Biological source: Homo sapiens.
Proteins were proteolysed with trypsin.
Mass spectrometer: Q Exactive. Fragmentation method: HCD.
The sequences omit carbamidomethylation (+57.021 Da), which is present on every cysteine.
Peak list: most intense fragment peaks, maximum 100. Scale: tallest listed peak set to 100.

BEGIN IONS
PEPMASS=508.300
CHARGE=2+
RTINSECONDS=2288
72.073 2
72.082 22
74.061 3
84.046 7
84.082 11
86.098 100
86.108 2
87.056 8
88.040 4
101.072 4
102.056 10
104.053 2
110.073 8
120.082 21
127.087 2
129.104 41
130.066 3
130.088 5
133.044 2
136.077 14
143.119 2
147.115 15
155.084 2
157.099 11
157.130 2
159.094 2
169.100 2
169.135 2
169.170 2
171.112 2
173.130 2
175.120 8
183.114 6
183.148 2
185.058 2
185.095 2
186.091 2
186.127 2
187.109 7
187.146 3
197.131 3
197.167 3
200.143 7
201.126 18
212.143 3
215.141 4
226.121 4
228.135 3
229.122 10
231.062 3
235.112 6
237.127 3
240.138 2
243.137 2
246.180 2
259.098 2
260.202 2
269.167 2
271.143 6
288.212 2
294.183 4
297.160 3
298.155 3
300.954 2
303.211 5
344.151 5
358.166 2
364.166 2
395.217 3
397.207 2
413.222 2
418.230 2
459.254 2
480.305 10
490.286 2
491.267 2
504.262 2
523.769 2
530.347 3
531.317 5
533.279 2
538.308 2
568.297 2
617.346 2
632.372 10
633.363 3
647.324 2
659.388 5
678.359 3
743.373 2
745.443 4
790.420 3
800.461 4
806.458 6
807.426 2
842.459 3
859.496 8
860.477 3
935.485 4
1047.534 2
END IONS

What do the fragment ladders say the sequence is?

Taking the precursor at m/z 508.300 with its charge of 2+, we get a neutral mass of 1014.585 Da.

y series, read from the C-terminus, beginning at water plus a proton (19.018):
y1 147.115: +128.097 = K
y2 246.180: +99.065 = V
y3 303.211: +57.031 = G
y4 418.230: +115.019 = D
y5 531.317: +113.087 = L/I
y6 632.372: +101.055 = T
y7 745.443: +113.071 = L/I
y8 859.496: +114.053 = N
How far from the last y ion to MH+? 156.10 = a gap, perhaps R, or G + V

The b ions, taken from the N-terminus, build up from a proton (1.007):
b(n) 157.099: +156.092 = a gap, perhaps R, or G + V
b(n) 271.143: +114.044 = N

Together the steps give [156.092]NLTLDGVK, with each open stretch written as its mass. I and L are not distinguished.

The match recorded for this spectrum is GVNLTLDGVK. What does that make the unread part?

GV accounts for the 156.092 gap (calc. 156.090).
Total: 1014.571 Da calculated, 1014.585 Da from the precursor.

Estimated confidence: almost certain
Fragment assignments:
ion	m/z
imm. V	72.08
imm. T	74.06
imm. K-NH3	84.08
imm. L/I	86.10
imm. N	87.06
imm. D	88.04
a2	129.10
y1-NH3	130.09
y1	147.12
b2	157.10
int(LT-CO)	187.15
int(LT-H2O)	197.13
int(NL-CO)	200.14
int(LD-CO)	201.13
int(LT)	215.14
int(NL)	228.14
int(LD)	229.12
y2	246.18
b3	271.14
y3	303.21
y4	418.23
y5	531.32
y6	632.37
y7	745.44
y8-NH3	842.46
y8	859.50